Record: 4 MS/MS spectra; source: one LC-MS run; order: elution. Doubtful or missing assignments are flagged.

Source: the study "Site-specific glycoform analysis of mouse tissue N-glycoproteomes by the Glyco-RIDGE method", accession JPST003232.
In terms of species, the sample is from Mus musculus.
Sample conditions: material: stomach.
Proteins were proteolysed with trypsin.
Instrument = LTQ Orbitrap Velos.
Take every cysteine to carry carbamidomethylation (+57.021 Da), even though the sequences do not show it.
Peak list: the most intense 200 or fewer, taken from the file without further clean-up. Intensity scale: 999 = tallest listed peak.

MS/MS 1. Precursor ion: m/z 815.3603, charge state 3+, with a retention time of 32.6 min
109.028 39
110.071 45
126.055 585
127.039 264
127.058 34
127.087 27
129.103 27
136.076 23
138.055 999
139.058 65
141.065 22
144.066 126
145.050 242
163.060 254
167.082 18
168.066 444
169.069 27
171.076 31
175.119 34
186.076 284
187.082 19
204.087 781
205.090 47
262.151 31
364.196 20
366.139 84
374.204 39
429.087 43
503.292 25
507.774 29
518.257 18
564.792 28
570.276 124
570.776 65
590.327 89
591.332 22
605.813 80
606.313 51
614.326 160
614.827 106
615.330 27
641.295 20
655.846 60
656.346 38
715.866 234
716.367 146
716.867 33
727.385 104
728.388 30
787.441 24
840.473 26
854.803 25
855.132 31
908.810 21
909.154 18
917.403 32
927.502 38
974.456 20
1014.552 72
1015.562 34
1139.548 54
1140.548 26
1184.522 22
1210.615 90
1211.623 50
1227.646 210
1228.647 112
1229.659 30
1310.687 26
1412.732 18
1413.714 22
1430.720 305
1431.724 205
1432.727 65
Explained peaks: 175.119 is y1 +R; 262.151 is y2 +S; 503.292 is y4 +QI; 590.327 is y5 +S; 727.385 is y6 +H; 364.196 is y6^2; 840.473 is y7 +L; 927.502 is y8 +S; 507.774 is y9^2 +S; 564.792 is y10^2 +N; 138.055 is oxonium HexNAc fragment; 144.066 is oxonium HexNAc fragment; 168.066 is oxonium HexNAc-2H2O; 186.076 is oxonium HexNAc-H2O; 204.087 is oxonium HexNAc; 366.139 is oxonium HexHexNAc; 614.326 is Y0^2; 715.866 is Y1^2; 1227.646 is Y0; 1430.720 is Y1; 110.071 is imm H; 139.058 is oxonium HexNAc fragment iso1; 169.069 is oxonium HexNAc-2H2O iso1; 187.082 is oxonium HexNAc-H2O iso1; 205.090 is oxonium HexNAc iso1; 591.332 is y5 iso1; 614.827 is Y0^2 iso1; 615.330 is Y0^2 iso2; 716.367 is Y1^2 iso1; 716.867 is Y1^2 iso2; 728.388 is y6 iso1; 1228.647 is Y0 iso1; 1229.659 is Y0 iso2; 1431.724 is Y1 iso1; 1432.727 is Y1 iso2
ID: VN[+1216.4229]SSLHSQISR, probability 0.90

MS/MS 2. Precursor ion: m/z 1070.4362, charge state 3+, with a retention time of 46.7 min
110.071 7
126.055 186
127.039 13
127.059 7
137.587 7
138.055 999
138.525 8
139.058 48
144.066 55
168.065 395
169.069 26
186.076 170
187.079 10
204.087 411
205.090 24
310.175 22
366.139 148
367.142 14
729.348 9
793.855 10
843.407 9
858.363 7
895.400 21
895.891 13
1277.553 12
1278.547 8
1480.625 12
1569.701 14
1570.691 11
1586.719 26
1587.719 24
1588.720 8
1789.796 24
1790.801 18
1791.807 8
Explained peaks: nothing assigned
ID: no peptide assigned

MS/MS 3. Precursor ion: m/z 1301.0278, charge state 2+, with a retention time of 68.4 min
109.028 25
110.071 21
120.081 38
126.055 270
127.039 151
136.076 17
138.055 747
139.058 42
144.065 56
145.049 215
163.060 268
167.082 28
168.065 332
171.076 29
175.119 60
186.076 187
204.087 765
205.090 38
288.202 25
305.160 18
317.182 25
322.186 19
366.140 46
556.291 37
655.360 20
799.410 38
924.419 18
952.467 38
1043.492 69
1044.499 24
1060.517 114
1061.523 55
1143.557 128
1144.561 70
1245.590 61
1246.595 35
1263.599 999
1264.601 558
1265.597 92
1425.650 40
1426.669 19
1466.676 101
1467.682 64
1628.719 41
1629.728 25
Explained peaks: 175.119 is y1 +R; 322.186 is y2 +F; 556.291 is y4 +SF; 655.360 is y5 +V; 799.410 is y7 +GS; 305.160 is y2-NH3; 138.055 is oxonium HexNAc fragment; 144.065 is oxonium HexNAc fragment; 168.065 is oxonium HexNAc-2H2O; 186.076 is oxonium HexNAc-H2O; 204.087 is oxonium HexNAc; 366.140 is oxonium HexHexNAc; 1060.517 is Y0; 1263.599 is Y1; 1466.676 is Y2; 1628.719 is Y3; 120.081 is imm F; 139.058 is oxonium HexNAc fragment iso1; 205.090 is oxonium HexNAc iso1; 1061.523 is Y0 iso1; 1264.601 is Y1 iso1; 1265.597 is Y1 iso2; 1467.682 is Y2 iso1; 1629.728 is Y3 iso1
ID: FN[+1540.5285]GSVSFFR, probability 0.90

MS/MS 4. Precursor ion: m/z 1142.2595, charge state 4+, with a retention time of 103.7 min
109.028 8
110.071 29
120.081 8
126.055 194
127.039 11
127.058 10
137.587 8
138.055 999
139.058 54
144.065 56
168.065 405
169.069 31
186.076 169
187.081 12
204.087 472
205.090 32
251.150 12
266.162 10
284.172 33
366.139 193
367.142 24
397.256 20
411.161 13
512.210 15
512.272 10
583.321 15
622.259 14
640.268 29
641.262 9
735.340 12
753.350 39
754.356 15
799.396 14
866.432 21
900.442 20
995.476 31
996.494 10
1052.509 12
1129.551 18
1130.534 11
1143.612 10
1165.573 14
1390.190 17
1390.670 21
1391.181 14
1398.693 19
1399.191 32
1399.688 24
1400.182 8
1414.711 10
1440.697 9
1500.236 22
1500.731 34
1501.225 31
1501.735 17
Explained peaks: 284.172 is y2 +HK; 397.256 is y3 +I; 583.321 is y5 +AD; 799.396 is y7 +SE; 900.442 is y8 +T; 1129.551 is y10 +TQ; 411.161 is b4; 512.210 is b5 +T; 640.268 is b6 +Q; 753.350 is b7 +I; 866.432 is b8 +L; 995.476 is b9 +E; 1052.509 is b10 +G; 1165.573 is b11 +L; 266.162 is y2-H2O; 622.259 is b6-H2O; 735.340 is b7-H2O; 138.055 is oxonium HexNAc fragment; 144.065 is oxonium HexNAc fragment; 168.065 is oxonium HexNAc-2H2O; 186.076 is oxonium HexNAc-H2O; 204.087 is oxonium HexNAc; 366.139 is oxonium HexHexNAc; 1398.693 is Y0^2; 1500.236 is Y1^2; 251.150 is internal IH; 110.071 is imm H; 139.058 is oxonium HexNAc fragment iso1; 169.069 is oxonium HexNAc-2H2O iso1; 187.081 is oxonium HexNAc-H2O iso1; 205.090 is oxonium HexNAc iso1; 367.142 is oxonium HexHexNAc iso1; 754.356 is b7 iso1; 1399.191 is Y0^2 iso1; 1399.688 is Y0^2 iso2; 1400.182 is Y0^2 iso3; 1500.731 is Y1^2 iso1; 1501.225 is Y1^2 iso2; 1501.735 is Y1^2 iso3
ID: GDTHTQILEGLQFNLTQTSEADIHK with an N-glycan of about 1769 Da, composition not settled, taking the precursor as the M+1 isotope peak, probability 0.90